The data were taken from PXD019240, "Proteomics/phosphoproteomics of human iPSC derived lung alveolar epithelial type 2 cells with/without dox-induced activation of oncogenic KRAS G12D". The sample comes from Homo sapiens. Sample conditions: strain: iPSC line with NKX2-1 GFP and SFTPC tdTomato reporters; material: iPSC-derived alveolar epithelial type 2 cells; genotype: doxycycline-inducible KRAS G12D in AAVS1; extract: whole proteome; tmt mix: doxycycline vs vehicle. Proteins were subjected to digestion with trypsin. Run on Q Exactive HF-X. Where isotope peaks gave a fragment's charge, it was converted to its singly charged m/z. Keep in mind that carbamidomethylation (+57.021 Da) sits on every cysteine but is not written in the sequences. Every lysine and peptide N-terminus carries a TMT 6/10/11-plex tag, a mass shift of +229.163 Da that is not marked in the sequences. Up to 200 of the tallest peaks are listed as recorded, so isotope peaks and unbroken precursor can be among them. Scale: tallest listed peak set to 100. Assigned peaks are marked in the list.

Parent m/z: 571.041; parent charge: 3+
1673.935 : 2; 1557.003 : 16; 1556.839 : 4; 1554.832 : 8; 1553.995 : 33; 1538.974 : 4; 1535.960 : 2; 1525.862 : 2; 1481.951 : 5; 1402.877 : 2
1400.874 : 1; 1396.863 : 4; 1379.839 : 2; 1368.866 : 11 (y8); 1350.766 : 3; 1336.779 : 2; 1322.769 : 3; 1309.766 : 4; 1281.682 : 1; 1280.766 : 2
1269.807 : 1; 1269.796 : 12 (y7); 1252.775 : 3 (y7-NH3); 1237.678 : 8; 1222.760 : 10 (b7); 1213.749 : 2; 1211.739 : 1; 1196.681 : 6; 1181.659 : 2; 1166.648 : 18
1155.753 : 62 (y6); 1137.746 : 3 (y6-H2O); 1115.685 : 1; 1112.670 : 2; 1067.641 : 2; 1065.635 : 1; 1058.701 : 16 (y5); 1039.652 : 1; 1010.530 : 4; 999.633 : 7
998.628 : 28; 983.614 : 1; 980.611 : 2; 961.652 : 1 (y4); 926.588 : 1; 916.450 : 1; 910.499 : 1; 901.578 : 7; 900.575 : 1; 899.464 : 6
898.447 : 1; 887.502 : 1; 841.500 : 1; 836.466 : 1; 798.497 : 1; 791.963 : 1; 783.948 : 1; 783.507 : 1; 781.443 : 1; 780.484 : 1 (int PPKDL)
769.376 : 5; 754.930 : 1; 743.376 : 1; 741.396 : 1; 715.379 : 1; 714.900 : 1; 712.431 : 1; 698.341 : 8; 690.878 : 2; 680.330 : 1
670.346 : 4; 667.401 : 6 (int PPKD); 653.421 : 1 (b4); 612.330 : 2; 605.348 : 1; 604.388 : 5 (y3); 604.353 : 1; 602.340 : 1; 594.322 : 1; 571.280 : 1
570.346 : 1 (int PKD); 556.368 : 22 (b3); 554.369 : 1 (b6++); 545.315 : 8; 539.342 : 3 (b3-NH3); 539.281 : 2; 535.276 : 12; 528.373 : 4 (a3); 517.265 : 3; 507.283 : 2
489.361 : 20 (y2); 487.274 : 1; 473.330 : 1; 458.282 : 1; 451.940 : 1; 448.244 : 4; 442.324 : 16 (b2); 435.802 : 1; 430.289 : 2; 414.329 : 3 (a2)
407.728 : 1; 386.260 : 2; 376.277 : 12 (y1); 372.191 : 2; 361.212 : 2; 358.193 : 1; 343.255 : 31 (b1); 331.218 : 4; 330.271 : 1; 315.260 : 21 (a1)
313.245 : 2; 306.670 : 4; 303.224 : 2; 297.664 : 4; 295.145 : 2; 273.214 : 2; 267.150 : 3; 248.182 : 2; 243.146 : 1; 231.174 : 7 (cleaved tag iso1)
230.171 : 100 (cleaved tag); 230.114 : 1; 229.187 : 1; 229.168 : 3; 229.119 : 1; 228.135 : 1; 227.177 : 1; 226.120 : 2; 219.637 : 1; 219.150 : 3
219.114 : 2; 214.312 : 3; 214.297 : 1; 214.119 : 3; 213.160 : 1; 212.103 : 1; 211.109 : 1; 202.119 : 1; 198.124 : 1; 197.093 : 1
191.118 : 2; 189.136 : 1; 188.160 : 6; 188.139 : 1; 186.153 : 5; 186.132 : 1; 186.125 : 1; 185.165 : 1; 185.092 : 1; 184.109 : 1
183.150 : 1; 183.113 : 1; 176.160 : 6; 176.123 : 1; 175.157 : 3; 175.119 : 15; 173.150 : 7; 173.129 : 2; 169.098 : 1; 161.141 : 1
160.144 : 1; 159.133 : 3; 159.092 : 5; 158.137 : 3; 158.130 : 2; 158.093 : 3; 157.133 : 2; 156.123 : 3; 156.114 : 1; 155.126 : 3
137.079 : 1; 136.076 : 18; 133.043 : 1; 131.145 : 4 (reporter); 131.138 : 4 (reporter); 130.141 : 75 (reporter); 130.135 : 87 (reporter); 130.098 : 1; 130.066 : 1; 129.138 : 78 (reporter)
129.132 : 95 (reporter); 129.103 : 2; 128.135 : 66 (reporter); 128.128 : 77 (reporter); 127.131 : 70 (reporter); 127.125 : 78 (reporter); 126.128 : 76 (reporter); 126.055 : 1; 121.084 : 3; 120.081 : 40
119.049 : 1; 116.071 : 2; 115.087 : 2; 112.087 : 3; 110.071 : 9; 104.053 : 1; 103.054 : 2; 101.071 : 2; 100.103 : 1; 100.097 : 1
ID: IVNPPKDLK
Reliability: very strong, 99%
Calculated monoisotopic mass: 1710.1012 Da | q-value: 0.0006 | Order not fixed by the main ion series: none